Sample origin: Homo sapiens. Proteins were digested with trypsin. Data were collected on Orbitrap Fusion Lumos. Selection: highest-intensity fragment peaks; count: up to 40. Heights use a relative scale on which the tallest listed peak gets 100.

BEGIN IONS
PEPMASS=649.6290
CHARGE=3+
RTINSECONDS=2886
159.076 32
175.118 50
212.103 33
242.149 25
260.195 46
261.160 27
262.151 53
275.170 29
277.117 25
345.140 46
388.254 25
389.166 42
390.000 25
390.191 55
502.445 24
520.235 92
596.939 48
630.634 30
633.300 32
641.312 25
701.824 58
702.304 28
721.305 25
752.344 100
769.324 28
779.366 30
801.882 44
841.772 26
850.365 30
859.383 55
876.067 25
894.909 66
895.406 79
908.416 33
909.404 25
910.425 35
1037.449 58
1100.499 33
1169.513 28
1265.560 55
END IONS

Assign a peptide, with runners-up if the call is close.
GTADVTHDLQ[Deamidated]EMKEESR
Confidence: 98%

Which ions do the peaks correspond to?
b(2) at 159.076; y(1) at 175.118; b(3)-H2O at 212.103; y(2) at 262.151; b(4) at 345.140; y(6)²⁺ at 390.191; y(4) at 520.235; y(15)³⁺ at 596.939; y(11)²⁺ at 701.824; y(12)²⁺ at 752.344; y(6) at 779.366; y(13)²⁺ at 801.882; y(14)²⁺ at 859.383; y(15)²⁺ at 894.909; y(15)²⁺ isotope at 895.406; y(7) at 908.416; b(9) at 910.425; y(8) at 1037.449; y(10) at 1265.560